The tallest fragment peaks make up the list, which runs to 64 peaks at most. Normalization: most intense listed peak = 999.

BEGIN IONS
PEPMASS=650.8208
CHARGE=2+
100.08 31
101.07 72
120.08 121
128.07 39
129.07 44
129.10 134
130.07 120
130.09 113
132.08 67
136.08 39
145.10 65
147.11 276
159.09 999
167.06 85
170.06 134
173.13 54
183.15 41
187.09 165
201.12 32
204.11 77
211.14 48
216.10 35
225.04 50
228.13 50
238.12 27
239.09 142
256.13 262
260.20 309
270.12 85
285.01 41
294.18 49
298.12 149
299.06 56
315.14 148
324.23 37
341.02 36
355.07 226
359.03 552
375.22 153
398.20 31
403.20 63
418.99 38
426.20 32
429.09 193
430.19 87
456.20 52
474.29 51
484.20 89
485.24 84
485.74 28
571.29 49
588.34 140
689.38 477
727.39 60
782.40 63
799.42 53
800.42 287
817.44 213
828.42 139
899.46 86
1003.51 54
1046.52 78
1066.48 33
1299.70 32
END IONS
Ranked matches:
* (-17.03)-QWWQTNVDIK (0.99)
PTMs: cyclisation to pyroglutamate on the N-terminus
Formula: C61H85N15O17
Monoisotopic mass: 1299.6248 Da
Precursor mass error: +1.7 ppm
Share of listed intensity explained: 51%
Bond coverage: 8 of 9
Protein match: TonB-linked outer membrane protein, SusC/RagA family (SAMN05444388_103393, A0A1M5LAZ5)
Position in protein: 446-455
Measured neutral mass: 1299.627 Da
Interpreted peaks:
Q immonium: 101.07
y1-H2O: 129.10
y1-NH3: 130.09
y1: 147.11
W immonium: 159.09
internal-TN: 216.10
y2: 260.20
a2: 270.12
b2: 298.12
internal-WQ: 315.14
y3: 375.22
internal-TNVD: 430.19
a3: 456.20
y4: 474.29
b3: 484.20
y5: 588.34
y6: 689.38
y7-NH3: 800.42
y7: 817.44
y8: 1003.51

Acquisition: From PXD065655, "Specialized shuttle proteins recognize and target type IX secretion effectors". Origin (species): Flavobacterium johnsoniae. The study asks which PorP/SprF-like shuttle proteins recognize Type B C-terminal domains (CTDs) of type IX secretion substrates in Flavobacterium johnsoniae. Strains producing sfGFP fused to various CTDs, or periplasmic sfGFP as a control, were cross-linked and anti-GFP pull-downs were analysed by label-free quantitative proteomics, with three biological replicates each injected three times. The sample: strain: CJ1827 (streptomycin-resistant derivative of ATCC 17061); material: cell lysate; medium: Casitone Yeast Extract (CYE); extract: anti-GFP co-immunoprecipitation after DSSO cross-linking. Protein cleavage by trypsin. The instrument in this experiment was Q Exactive Plus. The software merged each recognised isotope cluster into one peak at charge 1.